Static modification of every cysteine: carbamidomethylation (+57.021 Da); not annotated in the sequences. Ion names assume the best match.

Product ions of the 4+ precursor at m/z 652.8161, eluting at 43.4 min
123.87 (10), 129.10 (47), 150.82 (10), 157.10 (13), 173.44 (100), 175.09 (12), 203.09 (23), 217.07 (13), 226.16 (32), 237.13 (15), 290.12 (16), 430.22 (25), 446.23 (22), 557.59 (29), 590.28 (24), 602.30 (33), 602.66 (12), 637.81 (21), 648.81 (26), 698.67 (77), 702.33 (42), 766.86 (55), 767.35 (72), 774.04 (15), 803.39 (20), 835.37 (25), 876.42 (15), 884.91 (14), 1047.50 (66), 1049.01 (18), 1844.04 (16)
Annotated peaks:
446.23,y4
430.22,y7++
637.81,y11++
702.33,y12++
766.86,y13++
835.37,y14++
884.91,y15++
590.28,y15+++
1047.50,y18++
698.67,y18+++
203.09,b2
290.12,b3
175.09,a2
226.16,internal PK
237.13,internal VH
767.35,y13++ isotope
Potential peptides: {"MASPKPVEVHEETAQDQERPSSR": 0.90}
Elemental formula: C107H174N34O40S
Calculated monoisotopic mass: 2607.2347 Da
Precursor error: +0.2 ppm
Matched intensity: 59%
Protein match: Synaptonemal complex central element protein 1 (Syce1, Q9D495)
Taxon: Mus musculus
Observed mass: 2607.235 Da
Order not shown by the fragments: M1-A2, P4-K5, P6-E8, T13-D16, Q17-R19, P20-R23

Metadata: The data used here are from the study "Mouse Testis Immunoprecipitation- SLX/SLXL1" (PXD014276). In terms of species, the sample is from Mus musculus. Sample conditions: material: testis lysate; treatment: SLX/SLXL1 antibody immunoprecipitation. The digesting enzyme was trypsin. Fragmentation = HCD.